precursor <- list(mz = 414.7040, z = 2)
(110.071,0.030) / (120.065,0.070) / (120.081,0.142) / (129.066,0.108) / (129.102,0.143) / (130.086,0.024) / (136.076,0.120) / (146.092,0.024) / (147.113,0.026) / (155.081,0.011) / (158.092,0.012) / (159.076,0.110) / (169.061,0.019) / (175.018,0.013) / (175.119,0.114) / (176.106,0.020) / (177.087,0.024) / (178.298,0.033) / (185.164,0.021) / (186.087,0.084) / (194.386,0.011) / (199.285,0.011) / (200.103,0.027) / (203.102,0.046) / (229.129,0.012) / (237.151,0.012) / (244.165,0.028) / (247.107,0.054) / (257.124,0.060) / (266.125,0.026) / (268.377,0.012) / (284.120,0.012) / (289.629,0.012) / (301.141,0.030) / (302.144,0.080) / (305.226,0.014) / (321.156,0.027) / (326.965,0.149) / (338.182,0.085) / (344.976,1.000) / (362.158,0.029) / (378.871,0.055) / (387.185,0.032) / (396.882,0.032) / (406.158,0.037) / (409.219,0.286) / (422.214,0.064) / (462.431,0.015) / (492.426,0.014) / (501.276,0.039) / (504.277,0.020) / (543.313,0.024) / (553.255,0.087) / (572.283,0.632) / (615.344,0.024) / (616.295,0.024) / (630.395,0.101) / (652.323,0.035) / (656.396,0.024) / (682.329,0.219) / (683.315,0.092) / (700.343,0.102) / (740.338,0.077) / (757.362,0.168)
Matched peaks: 175.119 y1 +R | 338.182 y2 +Y | 409.219 y3 +A | 572.283 y4 +Y | 700.343 y5 +Q | 757.362 y6 +G | 129.066 b2 +AG | 257.124 b3 +Q | 158.092 y1-NH3 | 321.156 y2-NH3 | 683.315 y5-NH3 | 740.338 y6-NH3 | 229.129 a3 | 136.076 Imm-Y
Candidates, best first: {"AGQYAYR": "99%"}
Modifications: none | Molecular formula: C37H53N11O11 | Calculated mass: 827.3926 Da | Matched intensity: 37% | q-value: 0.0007 | Measured neutral mass: 827.393 Da

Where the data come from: The peptides result from digestion with trypsin. Which instrument? Orbitrap Fusion Lumos. Where isotope peaks gave a fragment's charge, it was converted to its singly charged m/z.